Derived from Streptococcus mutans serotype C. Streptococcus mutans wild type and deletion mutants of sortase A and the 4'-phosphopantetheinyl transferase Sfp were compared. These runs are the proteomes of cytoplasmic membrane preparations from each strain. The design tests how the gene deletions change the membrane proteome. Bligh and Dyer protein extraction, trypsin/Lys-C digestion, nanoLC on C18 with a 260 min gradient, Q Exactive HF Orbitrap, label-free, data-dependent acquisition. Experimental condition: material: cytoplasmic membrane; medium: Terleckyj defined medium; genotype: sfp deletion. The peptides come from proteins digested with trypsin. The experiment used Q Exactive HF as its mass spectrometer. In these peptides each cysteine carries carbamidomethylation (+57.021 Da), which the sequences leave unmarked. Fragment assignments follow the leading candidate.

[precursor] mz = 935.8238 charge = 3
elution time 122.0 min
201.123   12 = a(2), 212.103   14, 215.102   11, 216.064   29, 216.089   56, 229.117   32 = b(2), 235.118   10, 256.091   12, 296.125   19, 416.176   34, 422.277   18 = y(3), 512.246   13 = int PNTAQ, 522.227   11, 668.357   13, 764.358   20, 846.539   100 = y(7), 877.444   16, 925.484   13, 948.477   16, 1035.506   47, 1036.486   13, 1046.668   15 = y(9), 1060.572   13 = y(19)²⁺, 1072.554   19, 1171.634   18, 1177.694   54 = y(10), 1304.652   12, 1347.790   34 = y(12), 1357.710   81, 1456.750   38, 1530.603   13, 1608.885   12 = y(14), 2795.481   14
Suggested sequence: LDVDENPNTAQNFGIMSIPTLLFKK (0.90)
Elemental formula: C126H201N31O39S; Theoretical neutral mass: 2804.4419 Da; Intensity explained: 36%; From protein: Thioredoxin (trxA, A0AAX1K2Q5); Location: 55-79; Species: Streptococcus mutans; Residues the ladder does not order: L1-D2, V3-N6, P7-Q11, N12-F13, G14-I15, S17-I18, P19-L22, F23-K25
Apparently also in the isolation window: DSAAAVDAVFSAVSSYLAK [z=2] - b(5) 416.176, y(6) 668.357, y(10) 1072.554, y(11) 1171.634, y(14) 1456.750